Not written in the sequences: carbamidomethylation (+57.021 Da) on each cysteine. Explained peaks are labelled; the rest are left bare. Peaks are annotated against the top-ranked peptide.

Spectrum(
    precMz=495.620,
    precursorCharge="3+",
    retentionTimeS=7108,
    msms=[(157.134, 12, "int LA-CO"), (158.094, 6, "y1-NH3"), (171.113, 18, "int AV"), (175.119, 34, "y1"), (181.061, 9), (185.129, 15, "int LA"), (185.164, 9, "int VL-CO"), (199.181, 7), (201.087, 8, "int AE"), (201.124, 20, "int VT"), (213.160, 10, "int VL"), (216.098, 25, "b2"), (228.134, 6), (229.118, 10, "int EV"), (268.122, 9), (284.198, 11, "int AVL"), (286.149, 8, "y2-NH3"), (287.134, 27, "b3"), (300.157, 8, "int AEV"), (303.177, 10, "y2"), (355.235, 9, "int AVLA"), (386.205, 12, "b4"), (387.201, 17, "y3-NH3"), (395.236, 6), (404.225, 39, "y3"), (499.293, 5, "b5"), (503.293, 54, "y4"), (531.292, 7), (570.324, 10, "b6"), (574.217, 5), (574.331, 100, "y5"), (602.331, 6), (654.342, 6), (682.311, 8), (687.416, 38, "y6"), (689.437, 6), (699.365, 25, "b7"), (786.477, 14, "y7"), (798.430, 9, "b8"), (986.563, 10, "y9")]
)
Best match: SQAVLAEVLAVTQR (99%)
PTMs: none | Theoretical neutral mass: 1483.8358 Da | Explained intensity: 88% | Backbone bonds with an ion: 12 of 13 | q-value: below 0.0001 | Organism: Cupriavidus metallidurans | Precursor neutral mass: 1483.838 Da

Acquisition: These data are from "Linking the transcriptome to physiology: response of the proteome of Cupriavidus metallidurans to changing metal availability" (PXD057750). Sample species: Cupriavidus metallidurans CH34. Experimental condition: medium: Tris-buffered mineral salt medium with sodium gluconate. Digestion enzyme: trypsin. Spectra from Orbitrap Exploris 480, fragmentation method HCD.